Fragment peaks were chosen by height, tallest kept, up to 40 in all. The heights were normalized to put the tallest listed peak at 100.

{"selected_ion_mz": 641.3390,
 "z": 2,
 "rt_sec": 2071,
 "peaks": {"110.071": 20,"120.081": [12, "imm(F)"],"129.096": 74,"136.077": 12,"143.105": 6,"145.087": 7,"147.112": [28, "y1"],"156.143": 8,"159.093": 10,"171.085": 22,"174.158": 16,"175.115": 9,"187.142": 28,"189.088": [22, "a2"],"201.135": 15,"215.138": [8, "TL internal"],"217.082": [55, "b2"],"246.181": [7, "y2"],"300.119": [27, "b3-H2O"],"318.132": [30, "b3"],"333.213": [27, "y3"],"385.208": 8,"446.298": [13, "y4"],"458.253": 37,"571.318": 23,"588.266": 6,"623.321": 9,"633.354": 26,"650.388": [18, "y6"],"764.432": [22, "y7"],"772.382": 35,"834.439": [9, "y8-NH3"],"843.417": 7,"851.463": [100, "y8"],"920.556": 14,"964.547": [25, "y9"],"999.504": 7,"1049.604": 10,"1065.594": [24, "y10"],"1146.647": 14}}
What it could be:
1. TDTLSNGFISVK - 99%
Chemical formula: C56H92N14O20
Theoretical neutral mass: 1280.6612 Da
Share of listed intensity explained: 50%
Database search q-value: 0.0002
Precursor neutral mass: 1280.663 Da
Order not fixed by the main ion series: T1-D2, G7-F8

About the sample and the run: enzyme=trypsin.